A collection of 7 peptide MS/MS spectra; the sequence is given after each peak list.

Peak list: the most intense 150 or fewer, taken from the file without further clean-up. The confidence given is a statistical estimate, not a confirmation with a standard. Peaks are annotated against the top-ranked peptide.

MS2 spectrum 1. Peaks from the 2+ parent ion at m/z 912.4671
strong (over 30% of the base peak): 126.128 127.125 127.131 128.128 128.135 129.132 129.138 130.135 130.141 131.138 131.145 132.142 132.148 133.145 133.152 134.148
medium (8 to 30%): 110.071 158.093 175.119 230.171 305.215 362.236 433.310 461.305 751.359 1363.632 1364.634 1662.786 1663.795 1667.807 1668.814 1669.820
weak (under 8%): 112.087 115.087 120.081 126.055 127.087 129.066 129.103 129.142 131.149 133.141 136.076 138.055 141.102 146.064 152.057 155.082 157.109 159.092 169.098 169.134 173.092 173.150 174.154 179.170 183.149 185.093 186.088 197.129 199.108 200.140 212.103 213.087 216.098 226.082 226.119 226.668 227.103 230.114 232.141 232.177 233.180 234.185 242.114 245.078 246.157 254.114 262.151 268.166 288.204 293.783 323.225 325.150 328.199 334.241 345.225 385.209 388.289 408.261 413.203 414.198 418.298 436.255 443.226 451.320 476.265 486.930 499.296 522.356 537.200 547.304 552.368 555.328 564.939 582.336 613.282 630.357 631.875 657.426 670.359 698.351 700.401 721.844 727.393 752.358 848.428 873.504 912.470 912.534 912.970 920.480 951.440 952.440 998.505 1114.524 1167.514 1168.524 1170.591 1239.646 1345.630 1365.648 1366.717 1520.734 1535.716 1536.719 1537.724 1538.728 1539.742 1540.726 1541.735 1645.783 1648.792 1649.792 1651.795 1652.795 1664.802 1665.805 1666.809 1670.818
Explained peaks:
ion	m/z
y1 +R	175.119
y2 +L	288.204
y3 +G	345.225
y4 +M	476.265
y5 +A	547.304
y7 +CT	751.359
y9 +AE	951.440
y11 +SE	1167.514
y13 +PV	1363.632
b1 +[TMTpro]-G	362.236
b2 +V	461.305
b4 +PV	657.426
b6 +SE	873.504
y1-H2O	157.109
y1-NH3	158.093
y3-NH3	328.199
y13-H2O	1345.630
a1	334.241
a2	433.310
precursor^2	912.470
internal-PVSE	413.203
internal-PVSEAE	613.282
R-NH3 immonium	112.087
whole tag	305.215
tag reporter	126.128
tag reporter	127.125
tag reporter	127.131
tag reporter	128.128
tag reporter	128.135
tag reporter	129.132
tag reporter	129.138
tag reporter	129.142
tag reporter	130.135
tag reporter	130.141
tag reporter	131.138
tag reporter	131.145
tag reporter	131.149
tag reporter	132.142
tag reporter	132.148
tag reporter	133.141
tag reporter	133.145
tag reporter	133.152
tag reporter	134.148
y7 13C	752.358
precursor^2 13C	912.970
y9 13C	952.440
y11 13C	1168.524
y13 13C	1364.634
y13 13C2	1365.648
Candidate: [TMTpro]-GVPVSEAECTAMGLR
Conf.: high, 99%
Modifications: a TMTpro tag on the N-terminus | Error: -2.5 ppm | Order not fixed by the main ion series: P3-V4, S5-E6, A7-E8, C9-T10

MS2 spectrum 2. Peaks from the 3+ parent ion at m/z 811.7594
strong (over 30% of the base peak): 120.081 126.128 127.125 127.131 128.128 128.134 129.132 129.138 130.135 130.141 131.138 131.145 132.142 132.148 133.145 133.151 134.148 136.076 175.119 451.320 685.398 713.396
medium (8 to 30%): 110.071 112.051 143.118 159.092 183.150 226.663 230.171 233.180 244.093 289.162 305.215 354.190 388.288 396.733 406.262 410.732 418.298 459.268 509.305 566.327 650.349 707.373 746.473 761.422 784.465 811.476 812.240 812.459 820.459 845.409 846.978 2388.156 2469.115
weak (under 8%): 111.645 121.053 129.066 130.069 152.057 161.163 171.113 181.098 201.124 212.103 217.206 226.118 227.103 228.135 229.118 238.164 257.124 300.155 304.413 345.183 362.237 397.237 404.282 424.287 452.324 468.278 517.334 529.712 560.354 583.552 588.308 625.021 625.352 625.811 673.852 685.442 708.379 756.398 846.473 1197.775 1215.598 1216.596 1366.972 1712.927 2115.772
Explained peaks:
ion	m/z
y1 +R	175.119
y2 +N	289.162
y4 +GI	459.268
y5 +E	588.308
y7 +QE	845.409
y10 +LEQ	1215.598
b1 +[TMTpro]-T	406.262
b3 +PM[Oxidation]	650.349
b4 +G	707.373
b5 +I	820.459
whole tag	305.215
tag reporter	126.128
tag reporter	127.125
tag reporter	127.131
tag reporter	128.128
tag reporter	128.134
tag reporter	129.132
tag reporter	129.138
tag reporter	130.135
tag reporter	130.141
tag reporter	131.138
tag reporter	131.145
tag reporter	132.142
tag reporter	132.148
tag reporter	133.145
tag reporter	133.151
tag reporter	134.148
b4 13C	708.379
y10 13C	1216.596
Candidate: [TMTpro]-TPM[Oxidation]GIVLDALEQQEEGINR
Conf.: high, 99%
Modifications: a TMTpro tag on the N-terminus and oxidation on M3 | Error: +0.9 ppm | From protein: PRA1 family protein 3 (ARL6IP5, O75915) | Protein positions: 160-178 | Order not fixed by the main ion series: P2-M3, V6-A9, L10-Q12, Q13-E14, G16-I17

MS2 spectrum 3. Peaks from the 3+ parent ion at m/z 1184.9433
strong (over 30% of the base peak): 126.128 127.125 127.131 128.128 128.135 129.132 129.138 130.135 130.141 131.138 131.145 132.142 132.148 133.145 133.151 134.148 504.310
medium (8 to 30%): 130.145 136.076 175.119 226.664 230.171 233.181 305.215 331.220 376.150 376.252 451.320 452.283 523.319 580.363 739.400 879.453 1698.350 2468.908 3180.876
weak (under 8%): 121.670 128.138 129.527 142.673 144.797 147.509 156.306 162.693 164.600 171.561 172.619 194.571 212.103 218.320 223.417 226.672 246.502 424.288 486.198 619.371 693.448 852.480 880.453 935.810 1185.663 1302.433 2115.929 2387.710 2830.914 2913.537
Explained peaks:
ion	m/z
y1 +K[TMTpro]	451.320
y2 +E	580.363
y3 +I	693.448
b1 +[TMTpro]-F	452.283
b2 +A	523.319
b4 +SE	739.400
b5 +I	852.480
a1	424.288
Y immonium	136.076
whole tag	305.215
tag reporter	126.128
tag reporter	127.125
tag reporter	127.131
tag reporter	128.128
tag reporter	128.135
tag reporter	128.138
tag reporter	129.132
tag reporter	129.138
tag reporter	130.135
tag reporter	130.141
tag reporter	130.145
tag reporter	131.138
tag reporter	131.145
tag reporter	132.142
tag reporter	132.148
tag reporter	133.145
tag reporter	133.151
tag reporter	134.148
Candidate: [TMTpro]-FASEIAGVDDLGTTGRGNDMQVGTYIEK[TMTpro]
Conf.: fairly high, 90%
Modifications: a TMTpro tag on the N-terminus and a TMTpro tag on K28 | Error: +0.5 ppm | From protein: NADH-ubiquinone oxidoreductase 75 kDa subunit, mitochondrial (NDUFS1, P28331) | Protein positions: 185-212 | Order not fixed by the main ion series: S3-E4, A6-Y25

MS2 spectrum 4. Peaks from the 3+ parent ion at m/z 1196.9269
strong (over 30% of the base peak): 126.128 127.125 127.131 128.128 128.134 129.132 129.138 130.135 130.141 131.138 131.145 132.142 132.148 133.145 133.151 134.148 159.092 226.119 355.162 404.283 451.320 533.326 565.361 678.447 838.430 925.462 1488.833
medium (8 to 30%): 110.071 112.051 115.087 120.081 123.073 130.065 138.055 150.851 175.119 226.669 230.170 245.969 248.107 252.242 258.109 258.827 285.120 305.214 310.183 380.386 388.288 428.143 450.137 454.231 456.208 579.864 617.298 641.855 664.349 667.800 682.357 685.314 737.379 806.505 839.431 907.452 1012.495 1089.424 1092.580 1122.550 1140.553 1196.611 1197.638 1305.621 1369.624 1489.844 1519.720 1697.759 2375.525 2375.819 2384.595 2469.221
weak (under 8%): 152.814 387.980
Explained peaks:
ion	m/z
y1 +K[TMTpro]	451.320
y2 +N	565.361
y3 +I	678.447
y4 +Q	806.505
y10	1488.833
b1 +[TMTpro]-V	404.283
b2 +E	533.326
b4 +M[Oxidation]G	737.379
b5 +T	838.430
b6 +S	925.462
b7 +S	1012.495
b8 +Q	1140.553
b10 +ND	1369.624
y24-H2O^2	1519.720
b6-H2O	907.452
b8-H2O	1122.550
b10-CH4SO	1305.621
internal-PQ	226.119
internal-QE	258.109
internal-PQE	355.162
internal-PQET	456.208
W immonium	159.092
whole tag	305.214
tag reporter	126.128
tag reporter	127.125
tag reporter	127.131
tag reporter	128.128
tag reporter	128.134
tag reporter	129.132
tag reporter	129.138
tag reporter	130.135
tag reporter	130.141
tag reporter	131.138
tag reporter	131.145
tag reporter	132.142
tag reporter	132.148
tag reporter	133.145
tag reporter	133.151
tag reporter	134.148
b5 13C	839.431
y10 13C	1489.844
Candidate: [TMTpro]-VEM[Oxidation]GTSSQNDVDMSWIPQETLNQINK[TMTpro]
Conf.: high, 99%
Modifications: a TMTpro tag on the N-terminus, oxidation on M3 and a TMTpro tag on K26 | Error: -4.0 ppm | From protein: Translocon-associated protein subunit alpha (SSR1, P43307) | Protein positions: 241-266 | Order not fixed by the main ion series: M3-G4, N9-D10, V11-I16, P17-N22

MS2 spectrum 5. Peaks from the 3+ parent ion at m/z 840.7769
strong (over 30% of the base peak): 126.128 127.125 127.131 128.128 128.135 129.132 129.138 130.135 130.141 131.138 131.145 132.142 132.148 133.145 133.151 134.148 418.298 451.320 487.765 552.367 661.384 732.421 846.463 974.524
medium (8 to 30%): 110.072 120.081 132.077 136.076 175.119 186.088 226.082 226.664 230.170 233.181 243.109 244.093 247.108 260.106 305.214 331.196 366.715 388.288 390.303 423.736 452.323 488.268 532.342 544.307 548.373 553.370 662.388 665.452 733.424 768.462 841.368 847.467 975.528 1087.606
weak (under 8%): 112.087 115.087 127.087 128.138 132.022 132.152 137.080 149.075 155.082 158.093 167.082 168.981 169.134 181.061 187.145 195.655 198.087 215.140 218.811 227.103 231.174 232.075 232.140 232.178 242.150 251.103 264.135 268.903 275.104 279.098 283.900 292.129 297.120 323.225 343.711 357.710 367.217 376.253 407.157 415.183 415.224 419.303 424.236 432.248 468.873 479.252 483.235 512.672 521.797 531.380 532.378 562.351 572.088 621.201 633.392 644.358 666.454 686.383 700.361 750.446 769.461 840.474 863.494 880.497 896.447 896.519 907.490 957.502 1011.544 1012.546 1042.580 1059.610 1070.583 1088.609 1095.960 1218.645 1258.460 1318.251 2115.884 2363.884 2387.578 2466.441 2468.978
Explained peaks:
ion	m/z
y1 +K[TMTpro]	451.320
y2 +T	552.367
y3 +L	665.452
y4 +C	768.462
y5 +Q	896.519
y6 +D	1011.544
b1 +[TMTpro]-I	418.298
b2 +N	532.342
b3 +E	661.384
b4 +A	732.421
b5 +N	846.463
b6 +Q	974.524
b7 +L	1087.606
b8 +M	1218.645
y4-H2O	750.446
b3-NH3	644.358
b6-NH3	957.502
b7-NH3	1070.583
a1	390.303
a3	633.392
a7	1059.610
internal-AN-CO	158.093
internal-AN	186.088
internal-LT-CO	187.145
internal-LT	215.140
internal-NE-H2O	226.082
internal-QC	232.075
internal-QL	242.150
internal-NQ	243.109
internal-NE	244.093
internal-YD-CO	251.103
internal-MQ	260.106
internal-QY-CO	264.135
internal-YD	279.098
internal-QY	292.129
internal-QYD	407.157
Y immonium	136.076
whole tag	305.214
tag reporter	126.128
tag reporter	127.125
tag reporter	127.131
tag reporter	128.128
tag reporter	128.135
tag reporter	128.138
tag reporter	129.132
tag reporter	129.138
tag reporter	130.135
tag reporter	130.141
tag reporter	131.138
tag reporter	131.145
tag reporter	132.142
tag reporter	132.148
tag reporter	132.152
tag reporter	133.145
tag reporter	133.151
tag reporter	134.148
Y immonium 13C	137.080
b1 13C	419.303
y1 13C	452.323
y2 13C	553.370
b3 13C	662.388
y3 13C	666.454
b4 13C	733.424
y4 13C	769.461
b5 13C	847.467
b6 13C	975.528
b7 13C	1088.609
Candidate: [TMTpro]-INEANQLMQYDQCLTK[TMTpro]
Conf.: high, 99%
Modifications: a TMTpro tag on the N-terminus and a TMTpro tag on K16 | Error: +3.1 ppm | From protein: N-acetylgalactosaminyltransferase 7 (GALNT7, Q86SF2) | Protein positions: 573-588 | Order not fixed by the main ion series: Q9-Y10

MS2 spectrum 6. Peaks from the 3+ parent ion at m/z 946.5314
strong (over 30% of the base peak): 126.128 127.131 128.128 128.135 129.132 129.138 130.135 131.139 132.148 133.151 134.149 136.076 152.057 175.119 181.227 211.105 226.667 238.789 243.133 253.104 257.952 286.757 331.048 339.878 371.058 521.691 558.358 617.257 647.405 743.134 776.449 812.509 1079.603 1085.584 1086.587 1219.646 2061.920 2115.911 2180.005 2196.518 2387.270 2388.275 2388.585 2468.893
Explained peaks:
ion	m/z
y7	1079.603
b3 +[TMTpro]-TQL	647.405
b4 +E	776.449
b8	1219.646
b19	2387.270
tag reporter	126.128
tag reporter	127.131
tag reporter	128.128
tag reporter	128.135
tag reporter	129.132
tag reporter	129.138
tag reporter	130.135
tag reporter	131.139
tag reporter	132.148
tag reporter	133.151
tag reporter	134.149
b19 13C	2388.275
Candidate: [TMTpro]-TQLEQDSIIEALLPLSMEAK[TMTpro]
Conf.: fairly high, 90%
Modifications: a TMTpro tag on the N-terminus and a TMTpro tag on K20 | Error: -1.0 ppm | From protein: Ras-responsive element-binding protein 1 (RREB1, Q92766) | Protein positions: 594-613 | Order not fixed by the main ion series: T1-L3, Q5-I8, I9-L13, P14-A19

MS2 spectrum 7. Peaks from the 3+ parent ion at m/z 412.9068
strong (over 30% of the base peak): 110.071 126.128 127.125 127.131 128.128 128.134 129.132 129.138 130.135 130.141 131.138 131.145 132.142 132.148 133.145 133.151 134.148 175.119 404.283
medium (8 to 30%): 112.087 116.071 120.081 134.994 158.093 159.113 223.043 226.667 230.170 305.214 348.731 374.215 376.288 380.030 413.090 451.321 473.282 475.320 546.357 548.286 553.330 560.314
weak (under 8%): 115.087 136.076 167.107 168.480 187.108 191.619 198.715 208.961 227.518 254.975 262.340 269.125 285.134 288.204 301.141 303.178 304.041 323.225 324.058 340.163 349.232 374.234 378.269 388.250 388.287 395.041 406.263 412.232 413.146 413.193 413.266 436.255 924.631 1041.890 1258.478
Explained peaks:
ion	m/z
y1 +R	175.119
y2 +Q	303.178
y3 +A	374.215
y4 +V	473.282
y5 +S	560.314
b1 +[TMTpro]-V	404.283
b2 +A	475.320
b3 +A	546.357
y1-NH3	158.093
a1	376.288
R-NH3 immonium	112.087
whole tag	305.214
tag reporter	126.128
tag reporter	127.125
tag reporter	127.131
tag reporter	128.128
tag reporter	128.134
tag reporter	129.132
tag reporter	129.138
tag reporter	130.135
tag reporter	130.141
tag reporter	131.138
tag reporter	131.145
tag reporter	132.142
tag reporter	132.148
tag reporter	133.145
tag reporter	133.151
tag reporter	134.148
Candidate: [TMTpro]-VAAMSVAQR
Conf.: high, 99%
Modifications: a TMTpro tag on the N-terminus | Error: +0.4 ppm | From protein: ATP-dependent RNA helicase DHX15 (DHX15, O43143) | Protein positions: 196-204 | Order not fixed by the main ion series: none

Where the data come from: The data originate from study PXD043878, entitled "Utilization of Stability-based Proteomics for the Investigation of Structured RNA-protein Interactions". Derived from Homo sapiens. Sample details: strain: LNCaP; material: nuclear lysate. The proteins underwent trypsin digestion. Data were collected with HCD fragmentation on Orbitrap Exploris 480.